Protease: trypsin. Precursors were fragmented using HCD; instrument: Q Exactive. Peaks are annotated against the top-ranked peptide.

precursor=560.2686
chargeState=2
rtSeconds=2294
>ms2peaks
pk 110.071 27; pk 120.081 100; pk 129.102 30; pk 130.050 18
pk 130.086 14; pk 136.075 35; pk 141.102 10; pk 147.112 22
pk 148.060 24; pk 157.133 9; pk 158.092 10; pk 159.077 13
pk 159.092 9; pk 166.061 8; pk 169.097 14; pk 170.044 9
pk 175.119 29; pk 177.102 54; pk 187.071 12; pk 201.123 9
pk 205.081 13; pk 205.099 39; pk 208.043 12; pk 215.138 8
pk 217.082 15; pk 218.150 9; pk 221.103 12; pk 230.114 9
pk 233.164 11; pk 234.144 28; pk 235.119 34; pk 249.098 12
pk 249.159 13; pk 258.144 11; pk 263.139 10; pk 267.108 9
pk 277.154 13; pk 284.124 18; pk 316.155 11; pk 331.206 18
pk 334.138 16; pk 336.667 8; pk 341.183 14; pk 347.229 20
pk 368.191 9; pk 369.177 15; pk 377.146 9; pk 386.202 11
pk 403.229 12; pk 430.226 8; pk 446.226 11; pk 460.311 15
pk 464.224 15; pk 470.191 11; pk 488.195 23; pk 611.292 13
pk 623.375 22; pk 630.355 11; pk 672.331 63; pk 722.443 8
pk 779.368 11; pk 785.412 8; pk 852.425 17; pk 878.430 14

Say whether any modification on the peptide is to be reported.
No, there is none to report.

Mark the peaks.
y1 +E 148.06 | y2 +G 205.08 | y5 +PAD 488.20 | b2 +QT 230.11 | b4 +GV 386.20 | y1-H2O 130.05 | y2-H2O 187.07 | y5-H2O 470.19 | b4-H2O 368.19 | b4-NH3 369.18 | int(TGV) 258.14 | int(PAD) 284.12 | Imm-F 120.08

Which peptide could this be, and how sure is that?
QTGVVFPADGE
Confidence in the match: very high